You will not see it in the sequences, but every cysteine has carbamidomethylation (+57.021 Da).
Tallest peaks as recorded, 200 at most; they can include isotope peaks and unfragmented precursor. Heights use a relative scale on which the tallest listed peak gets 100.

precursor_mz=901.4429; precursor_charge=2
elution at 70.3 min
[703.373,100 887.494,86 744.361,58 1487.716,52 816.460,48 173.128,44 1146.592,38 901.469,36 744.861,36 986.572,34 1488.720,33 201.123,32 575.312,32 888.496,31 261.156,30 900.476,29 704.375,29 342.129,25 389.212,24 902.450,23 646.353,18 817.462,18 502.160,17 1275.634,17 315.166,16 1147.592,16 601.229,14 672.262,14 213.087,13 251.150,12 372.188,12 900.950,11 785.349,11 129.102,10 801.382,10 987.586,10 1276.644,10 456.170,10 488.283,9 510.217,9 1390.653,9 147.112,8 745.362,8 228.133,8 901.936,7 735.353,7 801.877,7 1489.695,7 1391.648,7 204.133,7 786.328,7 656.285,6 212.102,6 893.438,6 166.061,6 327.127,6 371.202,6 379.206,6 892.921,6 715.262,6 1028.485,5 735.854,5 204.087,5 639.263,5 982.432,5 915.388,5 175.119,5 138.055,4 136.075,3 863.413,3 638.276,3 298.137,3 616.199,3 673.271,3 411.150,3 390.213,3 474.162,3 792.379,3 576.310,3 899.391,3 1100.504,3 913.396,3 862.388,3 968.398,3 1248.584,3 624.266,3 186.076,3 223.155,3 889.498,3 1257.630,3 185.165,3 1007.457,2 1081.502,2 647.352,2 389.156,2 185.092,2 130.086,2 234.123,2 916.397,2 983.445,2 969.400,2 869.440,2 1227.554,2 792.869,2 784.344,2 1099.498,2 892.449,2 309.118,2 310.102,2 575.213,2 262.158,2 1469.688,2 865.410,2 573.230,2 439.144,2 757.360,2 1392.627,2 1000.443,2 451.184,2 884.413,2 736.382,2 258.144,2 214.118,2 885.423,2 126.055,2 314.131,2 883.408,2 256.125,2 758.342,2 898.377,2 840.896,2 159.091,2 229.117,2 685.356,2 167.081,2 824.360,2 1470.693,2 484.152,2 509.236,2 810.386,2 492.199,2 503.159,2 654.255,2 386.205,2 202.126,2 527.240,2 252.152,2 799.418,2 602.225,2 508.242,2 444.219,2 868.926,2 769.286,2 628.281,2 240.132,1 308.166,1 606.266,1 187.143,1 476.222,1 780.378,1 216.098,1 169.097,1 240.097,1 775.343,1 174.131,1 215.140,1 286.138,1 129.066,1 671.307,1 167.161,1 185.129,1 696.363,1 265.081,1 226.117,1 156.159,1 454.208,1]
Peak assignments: 129.066 internal-GA | 129.102 y1-H2O | 130.086 y1-NH3 | 147.112 y1 | 173.128 a2 | 174.131 a2 M+1 | 185.092 internal-PD-CO | 185.129 internal-AI | 201.123 b2 | 202.126 b2 M+1 | 204.133 y2 | 212.102 internal-NP | 213.087 internal-PD | 216.098 internal-GAS | 228.133 internal-LN | 258.144 internal-ASV | 261.156 y3 | 262.158 y3 M+1 | 298.137 b3-NH3 | 315.166 b3 | 327.127 internal-NPD | 342.129 internal-PDE | 371.202 y4-H2O | 372.188 y4-NH3 | 386.205 internal-ASVQ | 389.212 y4 | 390.213 y4 M+1 | 456.170 internal-NPDE | 488.283 y5 | 502.160 internal-PDEC | 503.159 internal-PDEC M+1 | 509.236 b5-H2O | 510.217 b5-NH3 | 527.240 b5 | 575.312 y6 | 576.310 y6 M+1 | 601.229 internal-PDECV | 638.276 b6-H2O | 639.263 b6-NH3 | 646.353 y7 | 647.352 y7 M+1 | 656.285 b6 | 672.262 internal-PDECVA | 673.271 internal-PDECVA M+1 | 685.356 y8-H2O | 703.373 y8 | 704.375 y8 M+1 | 735.353 y15-H2O++ | 735.854 y15-H2O++ M+1 | 744.361 y15++ | 744.861 y15++ M+1 | 745.362 y15++ M+2 | 792.379 y16-H2O++ | 792.869 y16-NH3++ | 801.382 y16++ | 801.877 y16++ M+1 | 816.460 y9 | 817.462 y9 M+1 | 887.494 y10 | 888.496 y10 M+1 | 889.498 y10 M+2 | 892.921 parent-NH3++ | 915.388 b8 | 916.397 b8 M+1 | 1081.502 b10-H2O | 1099.498 b10 | 1100.504 b10 M+1 | 1146.592 y12 | 1147.592 y12 M+1 | 1257.630 y13-H2O | 1275.634 y13 | 1276.644 y13 M+1 | 1390.653 y14 | 1391.648 y14 M+1 | 1487.716 y15 | 1488.720 y15 M+1
Top candidate: SLNPDECVAIGASVQGGK (prob. 0.50) or SLNPDECVALGASVQGGK (prob. 0.50)
The I/L forms fit the peaks equally well.
Neutral mass: 1800.871 Da

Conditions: The digesting enzyme was trypsin.